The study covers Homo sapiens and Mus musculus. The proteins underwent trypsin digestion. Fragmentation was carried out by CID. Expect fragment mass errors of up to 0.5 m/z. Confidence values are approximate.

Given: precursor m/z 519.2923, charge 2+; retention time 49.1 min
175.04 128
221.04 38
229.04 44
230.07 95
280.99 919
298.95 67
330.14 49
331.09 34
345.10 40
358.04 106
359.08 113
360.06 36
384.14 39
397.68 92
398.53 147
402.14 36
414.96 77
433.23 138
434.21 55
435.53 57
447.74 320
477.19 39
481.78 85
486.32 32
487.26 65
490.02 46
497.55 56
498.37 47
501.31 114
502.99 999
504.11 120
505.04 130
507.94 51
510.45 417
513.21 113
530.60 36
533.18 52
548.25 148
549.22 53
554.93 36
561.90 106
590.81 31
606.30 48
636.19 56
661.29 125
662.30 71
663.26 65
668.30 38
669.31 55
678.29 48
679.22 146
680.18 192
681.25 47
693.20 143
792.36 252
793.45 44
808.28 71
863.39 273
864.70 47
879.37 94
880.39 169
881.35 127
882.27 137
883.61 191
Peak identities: 510.45 is p-H2O++, 863.39 is b6, 792.36 is b5, 680.18 is y6, 693.20 is b4, 505.04 is b2, 175.04 is y1, 358.04 is b1, 487.26 is b2-H2O, 636.19 is b3, 533.18 is y5, 330.14 is a1, 681.25 is y6 M+1, 229.04 is y2-NH3, 793.45 is b5 M+1, 345.10 is y3, 384.14 is y4-H2O, 477.19 is a2, 402.14 is y4
Candidate: [TMT6plex]-QFMGVAR
Estimated probability: 99%
Other candidates: -
Modifications: a TMT 6/10/11-plex tag on the N-terminus | Monoisotopic mass: 1036.5691 Da | Intensity explained: 27% | Neutral mass: 1036.570 Da | Order taken from the database: none